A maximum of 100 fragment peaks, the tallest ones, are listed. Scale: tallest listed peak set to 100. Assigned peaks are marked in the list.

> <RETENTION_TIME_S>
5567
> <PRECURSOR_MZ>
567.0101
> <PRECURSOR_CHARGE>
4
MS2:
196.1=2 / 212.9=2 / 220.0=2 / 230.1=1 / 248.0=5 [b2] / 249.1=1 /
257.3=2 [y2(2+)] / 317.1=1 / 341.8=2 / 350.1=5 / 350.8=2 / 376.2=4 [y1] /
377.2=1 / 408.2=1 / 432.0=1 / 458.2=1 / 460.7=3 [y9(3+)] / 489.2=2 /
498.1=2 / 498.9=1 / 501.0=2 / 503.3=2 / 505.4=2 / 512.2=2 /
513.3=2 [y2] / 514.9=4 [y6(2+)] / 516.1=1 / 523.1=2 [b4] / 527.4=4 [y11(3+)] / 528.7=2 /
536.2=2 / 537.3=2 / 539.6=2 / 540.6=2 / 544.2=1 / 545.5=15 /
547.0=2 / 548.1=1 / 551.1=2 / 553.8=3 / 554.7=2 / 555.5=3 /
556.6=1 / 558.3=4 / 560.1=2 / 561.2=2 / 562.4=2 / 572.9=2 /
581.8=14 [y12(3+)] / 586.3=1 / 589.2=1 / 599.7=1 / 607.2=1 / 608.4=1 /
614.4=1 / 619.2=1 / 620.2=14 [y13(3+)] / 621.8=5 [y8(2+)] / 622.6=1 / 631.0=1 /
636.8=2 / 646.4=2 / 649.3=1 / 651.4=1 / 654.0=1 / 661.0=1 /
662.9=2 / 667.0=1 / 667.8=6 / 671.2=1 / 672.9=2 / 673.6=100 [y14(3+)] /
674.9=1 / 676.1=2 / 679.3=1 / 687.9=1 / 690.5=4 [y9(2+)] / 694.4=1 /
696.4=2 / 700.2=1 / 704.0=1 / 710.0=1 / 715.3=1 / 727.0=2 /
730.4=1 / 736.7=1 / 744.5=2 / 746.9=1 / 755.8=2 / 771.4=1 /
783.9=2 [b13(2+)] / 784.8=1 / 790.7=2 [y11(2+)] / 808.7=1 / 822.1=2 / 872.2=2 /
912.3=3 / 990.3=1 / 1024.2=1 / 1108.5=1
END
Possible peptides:
- SC[Carbamidomethyl]C[Carbamidomethyl]DYSLHVDISEWHK[TMT6plex] - 0.99
Calculated monoisotopic mass: 2264.0193 Da
Precursor error: -3.5 ppm
Bond coverage: 10 of 15
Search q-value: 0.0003
Order not fixed by the main ion series: S1-C2, S6-L7, V9-D10, I11-E13

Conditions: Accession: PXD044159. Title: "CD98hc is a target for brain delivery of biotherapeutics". Taxon: Homo sapiens. enzyme=trypsin. Fragmentation was carried out by CID, with Orbitrap Fusion as the instrument. Fragment m/z values are accurate only to about 0.5.